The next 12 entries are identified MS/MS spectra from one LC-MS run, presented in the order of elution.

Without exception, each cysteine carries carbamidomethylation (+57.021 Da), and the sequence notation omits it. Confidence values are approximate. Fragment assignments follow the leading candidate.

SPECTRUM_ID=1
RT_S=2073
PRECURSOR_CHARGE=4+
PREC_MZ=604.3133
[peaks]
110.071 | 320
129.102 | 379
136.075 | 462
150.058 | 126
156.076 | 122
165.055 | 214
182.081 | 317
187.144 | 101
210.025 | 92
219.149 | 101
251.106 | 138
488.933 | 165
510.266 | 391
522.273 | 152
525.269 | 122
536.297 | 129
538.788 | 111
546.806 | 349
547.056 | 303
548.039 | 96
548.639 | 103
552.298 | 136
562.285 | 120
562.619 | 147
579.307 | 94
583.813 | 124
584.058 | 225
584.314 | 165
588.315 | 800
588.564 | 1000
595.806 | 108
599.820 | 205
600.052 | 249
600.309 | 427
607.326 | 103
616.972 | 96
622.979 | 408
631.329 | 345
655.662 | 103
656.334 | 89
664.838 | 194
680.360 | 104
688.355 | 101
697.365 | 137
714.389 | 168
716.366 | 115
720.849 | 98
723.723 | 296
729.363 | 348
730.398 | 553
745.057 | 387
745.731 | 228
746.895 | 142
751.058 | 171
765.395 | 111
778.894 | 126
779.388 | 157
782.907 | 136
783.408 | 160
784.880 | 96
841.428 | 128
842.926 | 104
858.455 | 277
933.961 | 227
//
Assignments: p-CH4SO^4+ isotope (588.564), p-CH4SO^4+ (588.315), y(6) (730.398), immonium Y (136.075), p-NH3^4+ isotope (600.309), b(19)^3+ (745.057), b(12)^2+ (729.363), y(5) (631.329), immonium H (110.071), y(1) (182.081), y(7) (858.455), p-NH3^4+ (600.052), b(11)^2+ (664.838), b(14)^3+ isotope (562.619), y(7)-NH3 (841.428), b(13)^2+ (778.894), b(14)^3+ (562.285), b(17)^3+ (680.360), b(14)^2+ (842.926), b(10)^2+ (607.326), b(12)-NH3^2+ (720.849)
Possible sequences: {"NVRSM(ox)PIRKDDEVQVVRGHY": "90%"}
PTMs: oxidation on M5
Elemental formula: C102H168N34O32S
Precursor error: -1.8 ppm
Backbone bonds with an ion: 8 of 19

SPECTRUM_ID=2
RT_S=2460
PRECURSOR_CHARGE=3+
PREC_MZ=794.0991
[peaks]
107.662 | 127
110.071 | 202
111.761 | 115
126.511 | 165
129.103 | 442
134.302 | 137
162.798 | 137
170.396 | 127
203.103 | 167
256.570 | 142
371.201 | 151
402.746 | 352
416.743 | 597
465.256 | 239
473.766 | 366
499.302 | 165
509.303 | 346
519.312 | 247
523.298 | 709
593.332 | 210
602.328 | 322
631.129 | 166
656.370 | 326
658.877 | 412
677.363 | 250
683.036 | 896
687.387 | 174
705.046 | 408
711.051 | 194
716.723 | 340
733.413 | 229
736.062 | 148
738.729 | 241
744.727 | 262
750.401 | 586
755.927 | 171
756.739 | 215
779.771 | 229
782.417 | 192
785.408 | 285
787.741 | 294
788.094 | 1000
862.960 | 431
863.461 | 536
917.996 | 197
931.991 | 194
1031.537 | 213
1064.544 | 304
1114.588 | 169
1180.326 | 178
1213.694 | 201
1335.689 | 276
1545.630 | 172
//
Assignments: p-H2O^3+ (788.094), b(9)^2+ (523.298), b(7)^2+ (416.743), b(16)^2+ isotope (863.461), b(16)^2+ (862.960), b(12)^2+ (658.877), b(8)^2+ (473.766), y(6) (656.370), b(11)^2+ (602.328), y(10) (1064.544), y(13) (1335.689), y(5) (519.312), b(8)-NH3^2+ (465.256), b(6) (733.413), b(11)-H2O^2+ (593.332), immonium H (110.071), b(13)^2+ (687.387), b(14)^2+ (755.927), int(TT) (203.103), b(4) (499.302), b(3) (371.201)
Possible sequences: {"VRDKPHVNVGTIGHVDHGKTTL": "99%"}
PTMs: none
Elemental formula: C103H170N34O31
Precursor error: -0.7 ppm
Backbone bonds with an ion: 12 of 21

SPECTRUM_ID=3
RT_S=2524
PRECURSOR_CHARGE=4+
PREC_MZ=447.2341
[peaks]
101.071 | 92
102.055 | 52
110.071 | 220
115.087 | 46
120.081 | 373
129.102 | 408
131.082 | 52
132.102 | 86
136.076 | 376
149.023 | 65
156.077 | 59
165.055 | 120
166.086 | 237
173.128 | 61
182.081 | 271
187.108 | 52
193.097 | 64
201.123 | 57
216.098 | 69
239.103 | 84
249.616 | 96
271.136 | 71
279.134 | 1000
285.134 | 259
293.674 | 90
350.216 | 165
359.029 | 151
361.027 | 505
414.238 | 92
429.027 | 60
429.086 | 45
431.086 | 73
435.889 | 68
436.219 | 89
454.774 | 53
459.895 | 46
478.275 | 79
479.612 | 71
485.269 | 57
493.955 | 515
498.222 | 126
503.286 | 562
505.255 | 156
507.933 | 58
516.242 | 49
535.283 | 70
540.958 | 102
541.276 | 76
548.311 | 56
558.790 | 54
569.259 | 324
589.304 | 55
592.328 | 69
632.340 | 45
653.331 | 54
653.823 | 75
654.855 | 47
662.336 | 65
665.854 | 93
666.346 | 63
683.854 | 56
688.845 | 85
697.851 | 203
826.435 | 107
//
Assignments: y(2) (279.134), immonium Y (136.076), b(5) (569.259), y(1) (182.081), b(5)^2+ (285.134), immonium H (110.071), b(14)^2+ (697.851), b(4) (498.222), b(4)^2+ (249.616), immonium Q (101.071), b(14)-H2O^2+ (688.845), b(13)-NH3^2+ (653.823), b(13)^2+ (662.336), b(13)-H2O^2+ (653.331)
Possible sequences: {"GRM(ox)HAPGKGLSQSALPY": "90%"}
PTMs: oxidation on M3
Elemental formula: C77H124N24O23S
Precursor error: +4.5 ppm
Backbone bonds with an ion: 6 of 16

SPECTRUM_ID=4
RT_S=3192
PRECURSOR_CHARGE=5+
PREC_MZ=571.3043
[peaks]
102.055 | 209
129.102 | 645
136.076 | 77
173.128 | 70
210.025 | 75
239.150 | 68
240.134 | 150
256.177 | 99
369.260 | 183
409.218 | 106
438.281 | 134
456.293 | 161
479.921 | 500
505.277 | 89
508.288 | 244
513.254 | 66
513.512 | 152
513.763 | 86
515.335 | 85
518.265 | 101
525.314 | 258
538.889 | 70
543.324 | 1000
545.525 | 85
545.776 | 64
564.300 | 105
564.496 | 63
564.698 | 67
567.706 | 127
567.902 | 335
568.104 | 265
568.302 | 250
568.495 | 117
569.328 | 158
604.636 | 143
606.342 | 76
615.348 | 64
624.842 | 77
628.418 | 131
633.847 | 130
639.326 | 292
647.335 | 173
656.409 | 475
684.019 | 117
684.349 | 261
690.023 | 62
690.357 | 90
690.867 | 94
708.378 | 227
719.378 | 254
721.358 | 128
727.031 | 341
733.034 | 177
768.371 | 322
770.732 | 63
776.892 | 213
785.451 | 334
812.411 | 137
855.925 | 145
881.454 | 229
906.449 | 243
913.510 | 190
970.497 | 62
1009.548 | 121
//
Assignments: b(5) (543.324), y(12)^3+ (479.921), b(6) (656.409), p-NH3^5+ (567.902), b(7) (785.451), y(6) (768.371), y(5) (639.326), p-NH3^5+ isotope (568.104), b(5)-H2O (525.314), y(12)^2+ (719.378), p-NH3^5+ 2nd isotope (568.302), y(4) (508.288), y(16)^2+ (906.449), y(7) (881.454), b(13)^2+ (708.378), y(13)^2+ (776.892), immonium E (102.055), b(8) (913.510), b(3) (369.260), y(19)^3+ (733.034), y(17)^3+ (647.335), b(4) (456.293), y(9)^2+ (569.328), y(15)^2+ (855.925), y(16)^3+ (604.636), y(14)^2+ (812.411), b(4)-H2O (438.281), a(6) (628.418), y(10)^2+ (633.847), p-H2O^5+ (567.706), y(8) (1009.548), y(3) (409.218), y(13)^3+ (518.265), b(2) (256.177), y(11)^2+ (690.867), y(18)^3+ isotope (690.357), y(8)^2+ (505.277), y(10)-H2O^2+ (624.842), immonium Y (136.076), b(11)-H2O^2+ (606.342), b(2)-NH3 (239.150), b(11)^2+ (615.348), y(20)^3+ (770.732), y(18)^3+ (690.023), y(17)^2+ (970.497)
Possible sequences: {"RVISSIEQKTSADGNEKKIEMVRAY": "99%"}
PTMs: none
Elemental formula: C121H206N36O41S
Precursor error: -0.4 ppm
Backbone bonds with an ion: 21 of 24

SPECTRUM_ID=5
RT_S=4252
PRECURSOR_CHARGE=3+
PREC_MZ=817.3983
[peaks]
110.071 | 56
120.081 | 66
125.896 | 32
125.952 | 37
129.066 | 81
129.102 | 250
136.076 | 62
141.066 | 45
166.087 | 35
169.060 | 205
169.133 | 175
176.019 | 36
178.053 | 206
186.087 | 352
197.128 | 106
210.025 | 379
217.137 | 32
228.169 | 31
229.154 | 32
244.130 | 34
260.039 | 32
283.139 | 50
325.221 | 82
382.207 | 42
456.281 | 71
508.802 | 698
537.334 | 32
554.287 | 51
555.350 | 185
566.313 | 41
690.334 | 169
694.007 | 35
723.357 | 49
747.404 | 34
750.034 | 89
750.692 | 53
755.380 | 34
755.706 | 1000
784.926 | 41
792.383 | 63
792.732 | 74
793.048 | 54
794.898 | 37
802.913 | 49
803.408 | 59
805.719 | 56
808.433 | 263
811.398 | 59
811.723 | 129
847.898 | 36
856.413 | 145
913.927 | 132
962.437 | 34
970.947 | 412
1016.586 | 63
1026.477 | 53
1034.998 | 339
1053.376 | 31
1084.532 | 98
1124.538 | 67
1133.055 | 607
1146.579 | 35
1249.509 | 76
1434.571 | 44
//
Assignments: y(18)^3+ (755.706), y(8)^2+ (508.802), y(18)^2+ (1133.055), y(15)^2+ (970.947), b(2) (186.087), y(16)^2+ (1034.998), b(2)-NH3 (169.060), int(PV-CO) (169.133), y(13)^2+ (856.413), y(14)^2+ (913.927), p-NH3^3+ (811.723), int(PV) (197.128), y(17)^2+ (1084.532), int(PVK) (325.221), y(18)-NH3^2+ (1124.538), y(8) (1016.586), y(12)^2+ (792.383), immonium Y (136.076), p-H2O^3+ (811.398), y(16)-NH3^2+ (1026.477), b(3) (283.139), y(17)^3+ (723.357), b(4) (382.207), y(9)^2+ (566.313), y(13)-NH3^2+ (847.898), y(6) (747.404), y(15)-NH3^2+ (962.437), int(VK) (228.169)
Possible sequences: {"GQPVKNDQCYEDIRVSRVTW": "99%"}
PTMs: only the fixed ones
Elemental formula: C105H164N32O34S
Precursor error: -3.2 ppm
Backbone bonds with an ion: 10 of 19

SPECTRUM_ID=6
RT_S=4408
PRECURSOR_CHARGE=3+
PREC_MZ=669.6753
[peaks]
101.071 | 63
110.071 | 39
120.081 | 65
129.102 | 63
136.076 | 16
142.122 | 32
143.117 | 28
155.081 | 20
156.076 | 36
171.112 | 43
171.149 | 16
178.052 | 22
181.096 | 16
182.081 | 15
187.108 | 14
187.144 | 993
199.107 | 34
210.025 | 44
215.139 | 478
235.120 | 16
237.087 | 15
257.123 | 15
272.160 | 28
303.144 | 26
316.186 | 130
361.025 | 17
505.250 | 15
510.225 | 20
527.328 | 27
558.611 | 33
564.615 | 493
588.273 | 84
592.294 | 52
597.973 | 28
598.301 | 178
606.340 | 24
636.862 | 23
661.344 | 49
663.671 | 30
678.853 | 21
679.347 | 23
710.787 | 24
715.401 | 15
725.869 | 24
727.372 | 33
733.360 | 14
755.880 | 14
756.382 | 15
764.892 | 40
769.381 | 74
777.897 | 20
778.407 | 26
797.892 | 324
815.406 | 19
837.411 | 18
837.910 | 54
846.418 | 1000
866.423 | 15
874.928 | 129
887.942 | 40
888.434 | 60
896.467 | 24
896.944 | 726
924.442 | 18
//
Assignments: y(15)^2+ (846.418), a(2) (187.144), y(16)^2+ (896.944), y(15)^3+ (564.615), b(2) (215.139), y(14)^2+ (797.892), y(16)^3+ (598.301), b(3) (316.186), y(13)^2+ (769.381), immonium Q (101.071), y(16)-NH3^2+ (888.434), y(15)-NH3^2+ (837.910), y(11)^2+ (661.344), int(TP-CO) (171.112), y(16)-H2O^2+ (887.942), int(TP) (199.107), p-H2O^3+ (663.671), y(12)^2+ (725.869), y(4) (510.225), int(PG) (155.081), y(8) (924.442), y(15)-H2O^2+ (837.411), immonium Y (136.076), int(TP-H2O) (181.096), y(1) (182.081)
Possible sequences: {"TITPGSEQIRATIERDGY": "99%"}
PTMs: none
Elemental formula: C85H139N25O31
Precursor error: -1.4 ppm
Backbone bonds with an ion: 9 of 17

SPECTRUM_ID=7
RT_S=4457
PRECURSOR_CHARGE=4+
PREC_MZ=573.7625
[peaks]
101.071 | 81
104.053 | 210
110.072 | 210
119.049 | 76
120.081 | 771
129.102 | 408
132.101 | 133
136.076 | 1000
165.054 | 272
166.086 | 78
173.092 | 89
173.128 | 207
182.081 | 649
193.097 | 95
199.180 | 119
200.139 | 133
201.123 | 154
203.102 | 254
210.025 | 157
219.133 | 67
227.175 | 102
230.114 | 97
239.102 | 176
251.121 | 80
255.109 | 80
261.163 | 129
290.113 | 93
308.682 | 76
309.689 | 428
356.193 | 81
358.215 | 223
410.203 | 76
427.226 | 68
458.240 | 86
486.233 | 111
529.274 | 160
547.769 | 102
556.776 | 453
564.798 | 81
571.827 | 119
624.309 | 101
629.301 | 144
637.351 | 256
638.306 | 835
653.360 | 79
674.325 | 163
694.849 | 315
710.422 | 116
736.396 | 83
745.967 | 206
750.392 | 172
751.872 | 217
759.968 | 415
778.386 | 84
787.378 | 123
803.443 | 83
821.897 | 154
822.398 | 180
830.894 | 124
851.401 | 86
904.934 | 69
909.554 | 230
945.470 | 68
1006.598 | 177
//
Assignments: immonium Y (136.076), b(11)^2+ (638.306), immonium F (120.081), y(1) (182.081), b(10)^2+ (556.776), b(12)^2+ (694.849), b(13)^2+ (751.872), immonium H (110.072), immonium M (104.053), b(15)-NH3^2+ (822.398), y(2) (239.102), b(7)-H2O (750.392), b(15)-H2O^2+ (821.897), b(11)-H2O^2+ (629.301), b(10)-H2O^2+ (547.769), int(TQ) (230.114), b(14)-H2O^2+ (778.386), immonium Q (101.071)
Possible sequences: {"TKRSGHTQTDYINASFMDGY": "90%"}
PTMs: none
Elemental formula: C98H146N28O34S
Precursor error: -3.0 ppm
Backbone bonds with an ion: 6 of 19

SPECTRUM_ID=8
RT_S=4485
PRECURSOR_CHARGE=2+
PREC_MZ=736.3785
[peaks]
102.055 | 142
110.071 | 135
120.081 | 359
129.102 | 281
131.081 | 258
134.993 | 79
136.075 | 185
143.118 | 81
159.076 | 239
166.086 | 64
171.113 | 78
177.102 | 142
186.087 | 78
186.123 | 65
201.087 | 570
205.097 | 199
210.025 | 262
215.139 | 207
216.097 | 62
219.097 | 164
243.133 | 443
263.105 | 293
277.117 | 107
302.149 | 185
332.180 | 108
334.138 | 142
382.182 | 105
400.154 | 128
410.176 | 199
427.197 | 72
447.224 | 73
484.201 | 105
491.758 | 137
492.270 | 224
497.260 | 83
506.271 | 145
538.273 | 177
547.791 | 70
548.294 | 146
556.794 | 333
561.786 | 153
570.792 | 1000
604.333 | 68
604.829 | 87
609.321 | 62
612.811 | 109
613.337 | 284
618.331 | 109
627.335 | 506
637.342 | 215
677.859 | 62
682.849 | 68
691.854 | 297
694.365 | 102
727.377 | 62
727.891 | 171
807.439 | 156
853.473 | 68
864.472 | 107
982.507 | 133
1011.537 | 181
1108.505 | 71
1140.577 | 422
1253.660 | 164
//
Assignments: b(12)^2+ (570.792), y(2)-H2O (201.087), b(13)^2+ (627.335), int(EL) (243.133), b(12) (1140.577), immonium F (120.081), b(14)^2+ (691.854), a(2) (131.081), b(2) (159.076), b(7) (637.342), int(EL-CO) (215.139), int(GF) (205.097), b(5) (410.176), b(11) (1011.537), b(6) (538.273), y(2) (219.097), b(13) (1253.660), b(9) (807.439), b(12)-H2O^2+ (561.786), b(11)^2+ (506.271), immonium E (102.055), int(GF-CO) (177.102), int(GFE) (334.138), immonium H (110.071), b(13)-H2O^2+ (618.331), y(3) (332.180), int(FE) (277.117), b(10) (864.472), a(5) (382.182), b(8) (694.365), b(11)-H2O^2+ (497.260), int(GL-CO) (143.118), int(GL) (171.113), int(AGG) (186.087), int(LGFE) (447.224), b(14)-H2O^2+ (682.849), b(3) (216.097), p-H2O^2+ (727.377)
Possible sequences: {"SAGGHKVGLGFELEA": "99%"}
PTMs: none
Elemental formula: C65H102N18O21
Precursor error: -2.9 ppm
Backbone bonds with an ion: 12 of 14

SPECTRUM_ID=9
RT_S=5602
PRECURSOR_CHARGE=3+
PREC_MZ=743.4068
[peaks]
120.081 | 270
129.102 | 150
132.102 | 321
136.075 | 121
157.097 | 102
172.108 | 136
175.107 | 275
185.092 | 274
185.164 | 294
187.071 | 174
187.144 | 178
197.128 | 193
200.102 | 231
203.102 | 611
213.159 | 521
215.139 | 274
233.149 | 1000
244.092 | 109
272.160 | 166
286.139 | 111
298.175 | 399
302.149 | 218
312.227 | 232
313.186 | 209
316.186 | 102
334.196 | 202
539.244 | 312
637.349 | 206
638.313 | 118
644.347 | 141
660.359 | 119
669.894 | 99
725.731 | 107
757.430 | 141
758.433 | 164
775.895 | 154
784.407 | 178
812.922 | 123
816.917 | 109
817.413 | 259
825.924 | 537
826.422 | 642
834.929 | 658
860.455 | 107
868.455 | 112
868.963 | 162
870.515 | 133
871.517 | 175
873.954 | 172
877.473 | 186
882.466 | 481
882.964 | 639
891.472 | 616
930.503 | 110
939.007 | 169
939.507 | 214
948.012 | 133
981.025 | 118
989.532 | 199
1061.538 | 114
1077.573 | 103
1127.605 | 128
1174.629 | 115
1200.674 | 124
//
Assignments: y(2) (233.149), b(15)^2+ (834.929), b(15)-NH3^2+ (826.422), b(16)-NH3^2+ (882.964), y(8) (891.472), int(TT) (203.102), b(15)-H2O^2+ (825.924), b(16)-H2O^2+ (882.466), y(1) (132.102), b(5)-NH3 (539.244), int(TT-CO) (175.107), int(TT-H2O) (185.092), y(2)-H2O (215.139), b(2) (200.102), b(17)-NH3^2+ (939.507), b(3) (313.186), y(3) (334.196), b(18)-H2O^2+ (989.532), b(14)^2+ (784.407), b(17)-H2O^2+ (939.007), y(7)-H2O (758.433), b(14)-NH3^2+ (775.895), a(2) (172.108), b(17)^2+ (948.012), b(6)-NH3 (638.313), int(NE) (244.092), y(3)-H2O (316.186)
Possible sequences: {"QALNEVKGRILDDDTIITTL": "90%"}
PTMs: none
Elemental formula: C96H166N26O34
Precursor error: -3.3 ppm
Backbone bonds with an ion: 8 of 19

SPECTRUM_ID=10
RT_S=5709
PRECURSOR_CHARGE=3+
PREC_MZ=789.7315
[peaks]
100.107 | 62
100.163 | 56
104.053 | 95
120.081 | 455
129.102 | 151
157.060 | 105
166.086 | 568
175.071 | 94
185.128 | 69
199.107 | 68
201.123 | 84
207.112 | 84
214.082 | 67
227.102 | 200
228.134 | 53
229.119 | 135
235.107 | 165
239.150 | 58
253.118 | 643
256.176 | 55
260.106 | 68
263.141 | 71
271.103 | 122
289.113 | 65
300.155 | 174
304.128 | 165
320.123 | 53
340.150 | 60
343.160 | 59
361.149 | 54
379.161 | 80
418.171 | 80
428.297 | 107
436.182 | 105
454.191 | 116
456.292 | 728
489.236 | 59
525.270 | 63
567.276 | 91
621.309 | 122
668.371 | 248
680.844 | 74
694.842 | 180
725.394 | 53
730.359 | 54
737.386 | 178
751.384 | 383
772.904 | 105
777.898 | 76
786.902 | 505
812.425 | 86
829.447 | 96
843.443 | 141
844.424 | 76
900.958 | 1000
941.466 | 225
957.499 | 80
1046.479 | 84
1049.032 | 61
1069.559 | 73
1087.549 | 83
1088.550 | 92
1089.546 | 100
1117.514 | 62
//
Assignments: b(17)^2+ (900.958), b(4) (456.292), y(2) (253.118), y(1) (166.086), b(15)^2+ (786.902), b(2)-NH3^2+ (120.081), b(14)^2+ (751.384), b(6) (668.371), b(9) (941.466), b(13)^2+ (694.842), int(ALD) (300.155), y(2)-H2O (235.107), b(16)^2+ (843.443), int(LD) (229.119), b(12)^2+ (621.309), y(5) (454.191), a(4) (428.297), y(5)-H2O (436.182), int(SS-H2O) (157.060), int(SS) (175.071), y(6) (567.276), b(8) (812.425), int(SI) (201.123), y(4)-H2O (379.161), b(18)^2+ (957.499), b(15)-H2O^2+ (777.898), b(10) (1069.559), int(IA) (185.128), int(GGSS) (289.113), b(21)-H2O^2+ (1049.032), y(3) (340.150), int(DLGG) (343.160), b(2)-NH3 (239.150), b(2) (256.176), b(7) (725.394), int(LGG) (228.134), int(GDF) (320.123)
Possible sequences: {"VRSIPDGSEKGDFIALDLGGSSF": "99%"}
PTMs: none
Elemental formula: C104H163N27O36
Precursor error: -1.2 ppm
Backbone bonds with an ion: 17 of 22

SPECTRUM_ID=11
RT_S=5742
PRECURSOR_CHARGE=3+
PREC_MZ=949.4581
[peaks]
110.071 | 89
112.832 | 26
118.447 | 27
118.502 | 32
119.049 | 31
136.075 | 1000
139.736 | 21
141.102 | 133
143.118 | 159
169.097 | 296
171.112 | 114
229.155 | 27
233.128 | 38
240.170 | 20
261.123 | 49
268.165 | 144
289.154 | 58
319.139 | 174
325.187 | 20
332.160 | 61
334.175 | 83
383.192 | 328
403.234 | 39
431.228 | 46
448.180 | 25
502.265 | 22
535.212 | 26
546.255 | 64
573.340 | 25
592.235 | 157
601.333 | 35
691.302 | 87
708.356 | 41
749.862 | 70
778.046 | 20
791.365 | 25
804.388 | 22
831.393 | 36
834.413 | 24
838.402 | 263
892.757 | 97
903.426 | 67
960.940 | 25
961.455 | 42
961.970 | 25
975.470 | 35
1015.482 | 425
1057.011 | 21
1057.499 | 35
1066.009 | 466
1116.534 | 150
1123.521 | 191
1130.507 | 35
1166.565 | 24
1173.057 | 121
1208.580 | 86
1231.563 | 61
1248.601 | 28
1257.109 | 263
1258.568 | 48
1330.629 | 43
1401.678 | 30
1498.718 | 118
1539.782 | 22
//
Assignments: immonium Y (136.075), y(19)^2+ (1066.009), y(9) (1015.482), int(PAVD) (383.192), int(PA) (169.097), y(23)^2+ (1257.109), y(23)^3+ (838.402), y(20)^2+ (1123.521), y(2) (319.139), a(2) (143.118), y(5) (592.235), int(PAV) (268.165), int(PA-CO) (141.102), y(21)^2+ (1173.057), b(2) (171.112), y(24)^3+ (892.757), immonium H (110.071), y(6) (691.302), y(22)^2+ (1208.580), b(3) (334.175), y(16)^2+ (903.426), int(YPA) (332.160), int(YP) (261.123), b(4) (431.228), a(4) (403.234), int(YP-CO) (233.128), y(19)-NH3^2+ (1057.499), b(6) (601.333), y(10) (1130.507), y(4) (535.212), y(3) (448.180), a(6) (573.340), y(17)^2+ (960.940), b(5) (502.265), y(7) (804.388), y(19)-H2O^2+ (1057.011), int(PNI) (325.187)
Possible sequences: {"GIYPAVDPLDSTSRIMDPNIVGSEHY": "99%"}
PTMs: none
Elemental formula: C125H192N32O42S
Precursor error: -2.4 ppm
Backbone bonds with an ion: 16 of 25

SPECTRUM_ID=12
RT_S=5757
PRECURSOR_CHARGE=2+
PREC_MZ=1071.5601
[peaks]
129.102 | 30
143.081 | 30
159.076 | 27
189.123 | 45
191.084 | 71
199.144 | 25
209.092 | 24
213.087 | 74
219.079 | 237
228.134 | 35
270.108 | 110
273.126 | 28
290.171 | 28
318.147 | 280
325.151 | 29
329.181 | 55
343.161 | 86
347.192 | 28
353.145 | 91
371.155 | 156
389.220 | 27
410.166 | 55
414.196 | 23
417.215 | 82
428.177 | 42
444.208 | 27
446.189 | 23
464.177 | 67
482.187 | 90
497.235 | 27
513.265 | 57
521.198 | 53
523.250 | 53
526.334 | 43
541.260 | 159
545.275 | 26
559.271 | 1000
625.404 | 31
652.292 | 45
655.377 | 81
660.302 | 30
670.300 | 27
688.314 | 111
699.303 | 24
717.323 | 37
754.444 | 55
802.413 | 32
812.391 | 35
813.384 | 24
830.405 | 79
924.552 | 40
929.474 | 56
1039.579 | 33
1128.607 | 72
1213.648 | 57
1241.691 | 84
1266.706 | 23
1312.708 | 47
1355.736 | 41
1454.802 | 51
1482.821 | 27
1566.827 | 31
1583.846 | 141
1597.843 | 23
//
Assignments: y(6) (559.271), b(3) (318.147), b(2) (219.079), y(6)-H2O (541.260), int(PDGT) (371.155), b(15) (1583.846), y(7) (688.314), int(PDG) (270.108), int(VQD) (343.161), b(12) (1241.691), b(4) (417.215), b(8) (830.405), int(PD) (213.087), b(11) (1128.607), a(2) (191.084), y(12) (1213.648), b(9) (929.474), y(4)-H2O (329.181), b(14) (1454.802), y(13) (1312.708), y(2) (189.123), int(PDGTG) (428.177), b(13) (1355.736), b(7) (717.323), b(8)-H2O (812.391), int(VQ) (228.134), a(8) (802.413), b(15)-NH3 (1566.827), b(6) (660.302), y(3) (290.171), y(4) (347.192), int(GT) (159.076), y(15) (1482.821), y(5)-H2O (444.208), y(7)-H2O (670.300), a(4) (389.220), b(5) (545.275), int(VV) (199.144), b(8)-NH3 (813.384), y(16) (1597.843), int(QDGI) (414.196)
Possible sequences: {"SMVVQDGIVKALNVEPDGTGL": "99%"}
PTMs: none
Elemental formula: C92H156N24O32S
Precursor error: +0.9 ppm
Backbone bonds with an ion: 16 of 20

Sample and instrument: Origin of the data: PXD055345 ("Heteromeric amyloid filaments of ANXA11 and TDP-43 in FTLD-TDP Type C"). The biological source of the sample is Homo sapiens. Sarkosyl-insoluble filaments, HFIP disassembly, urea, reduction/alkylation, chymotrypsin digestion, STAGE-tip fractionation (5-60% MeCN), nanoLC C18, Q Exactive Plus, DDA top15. Recorded for this sample: material: prefrontal cortex, sarkosyl-insoluble filament extract; clinical group: FTLD-TDP type C; extract: sarkosyl-insoluble, chymotrypsin digest; fraction: 4. Protein cleavage by chymotrypsin. Tandem mass spectra were obtained on Q Exactive Plus by means of HCD fragmentation.